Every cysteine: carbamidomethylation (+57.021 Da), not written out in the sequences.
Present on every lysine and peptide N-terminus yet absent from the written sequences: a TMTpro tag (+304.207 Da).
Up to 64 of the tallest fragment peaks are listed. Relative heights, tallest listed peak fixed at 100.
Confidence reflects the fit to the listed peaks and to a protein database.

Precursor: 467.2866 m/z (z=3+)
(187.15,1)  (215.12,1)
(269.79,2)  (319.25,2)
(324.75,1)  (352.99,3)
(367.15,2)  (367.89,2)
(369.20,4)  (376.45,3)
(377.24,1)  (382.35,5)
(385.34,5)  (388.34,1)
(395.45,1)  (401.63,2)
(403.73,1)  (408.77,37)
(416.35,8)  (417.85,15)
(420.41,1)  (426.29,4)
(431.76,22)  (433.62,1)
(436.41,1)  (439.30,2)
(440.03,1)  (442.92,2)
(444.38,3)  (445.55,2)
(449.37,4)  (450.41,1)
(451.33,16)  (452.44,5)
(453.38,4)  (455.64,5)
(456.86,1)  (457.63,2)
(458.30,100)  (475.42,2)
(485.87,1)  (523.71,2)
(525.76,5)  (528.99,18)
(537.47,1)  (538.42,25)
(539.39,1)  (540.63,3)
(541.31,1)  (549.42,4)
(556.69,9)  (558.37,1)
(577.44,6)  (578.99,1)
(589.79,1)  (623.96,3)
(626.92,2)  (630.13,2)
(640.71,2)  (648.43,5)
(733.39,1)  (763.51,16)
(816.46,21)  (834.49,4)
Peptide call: MIVDVSK - 99%
Mods: only the fixed ones; Molecular formula: C50[13C]14H112N10[15N]4O17S; Matched intensity: 26%; Bonds covered: 5 of 6; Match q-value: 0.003; Protein match: Disco-interacting protein 2 homolog B (DIP2B, Q9P265); Protein positions: 1093-1099; Protein's organism: Homo sapiens; Measured neutral mass: 1398.838 Da; Residues whose order the peaks leave open: M1-I2
Marked peaks: 269.79 y2 2+, 319.25 y3 2+, 382.35 b4 2+, 426.29 y5 2+, 431.76 b5 2+, 451.33 y1, 452.44 y1 iso1, 475.42 b6 2+, 538.42 y2, 539.39 y2 iso1, 549.42 b2, 648.43 b3, 763.51 b4

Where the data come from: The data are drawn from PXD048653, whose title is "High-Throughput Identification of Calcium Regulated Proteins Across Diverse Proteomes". Sample from Homo sapiens. Experimental condition: strain: HEK293T; material: cell lysate, soluble fraction after heating; treatment: thermal gradient 42-62 °C (PISA); fraction: 2. The sample was digested using trypsin. Measured on Orbitrap Eclipse (CID). Fragment m/z values are accurate only to about 0.5.